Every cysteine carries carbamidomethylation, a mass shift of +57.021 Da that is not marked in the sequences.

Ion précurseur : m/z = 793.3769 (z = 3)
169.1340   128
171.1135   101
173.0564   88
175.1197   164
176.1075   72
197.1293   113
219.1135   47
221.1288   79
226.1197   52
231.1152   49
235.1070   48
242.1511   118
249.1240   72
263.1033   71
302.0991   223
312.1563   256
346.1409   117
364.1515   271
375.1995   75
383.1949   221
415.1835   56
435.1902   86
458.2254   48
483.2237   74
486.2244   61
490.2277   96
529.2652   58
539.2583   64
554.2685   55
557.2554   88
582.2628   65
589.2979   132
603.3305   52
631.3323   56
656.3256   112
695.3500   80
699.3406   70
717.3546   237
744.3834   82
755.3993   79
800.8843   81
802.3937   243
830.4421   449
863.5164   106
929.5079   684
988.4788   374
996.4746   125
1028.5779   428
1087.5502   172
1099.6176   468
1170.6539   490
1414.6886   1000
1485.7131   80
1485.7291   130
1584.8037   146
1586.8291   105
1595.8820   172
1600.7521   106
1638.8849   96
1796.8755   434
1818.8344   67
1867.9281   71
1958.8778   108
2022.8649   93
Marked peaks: 175.1197 is y1, 631.3323 is y5, 802.3937 is y7, 988.4788 is y8, 1087.5502 is y9, 1414.6886 is y12, 1485.7291 is y13, 1600.7521 is y14, 800.8843 is y14(2+), 1796.8755 is y16, 1867.9281 is y17, 249.1240 is b2, 364.1515 is b3, 582.2628 is b5, 486.2244 is y8-NH3(2+), 699.3406 is y12-NH3(2+), 231.1152 is b2-H2O, 346.1409 is b3-H2O, 221.1288 is a2, 312.1563 is int. PVD, 383.1949 is int. APVD, 435.1902 is int. TDFA
Suggested sequence: FTDFAPVDAPTEVWGNHFTAR [firm]
Modifications: none
Monoisotopic mass: 2377.1127 Da
Precursor mass error: -1.6 ppm
Backbone bonds with an ion: 12 of 20
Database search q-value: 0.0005
Source protein: YcbX family protein (HWQ14_19560, A0A7H8UJL4)
Position in protein: 80-100
Neutral mass: 2377.109 Da

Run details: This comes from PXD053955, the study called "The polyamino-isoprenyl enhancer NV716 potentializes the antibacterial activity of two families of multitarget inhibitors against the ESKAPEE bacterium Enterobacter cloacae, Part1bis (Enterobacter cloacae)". In terms of species, the sample is from Enterobacter cloacae. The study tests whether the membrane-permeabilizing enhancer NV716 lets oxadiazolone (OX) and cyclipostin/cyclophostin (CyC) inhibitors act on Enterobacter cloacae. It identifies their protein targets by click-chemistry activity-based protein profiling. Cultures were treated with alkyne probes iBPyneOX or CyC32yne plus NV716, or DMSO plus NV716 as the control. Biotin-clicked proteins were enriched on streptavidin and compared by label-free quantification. Experimental condition: strain: ATCC 23355; material: cell lysate; extract: streptavidin enrichment of click-labelled proteins. Peptides were produced with trypsin as the protease. Run on Q Exactive Plus. Processing: isotope clusters collapsed and converted to charge 1; other peaks left as measured.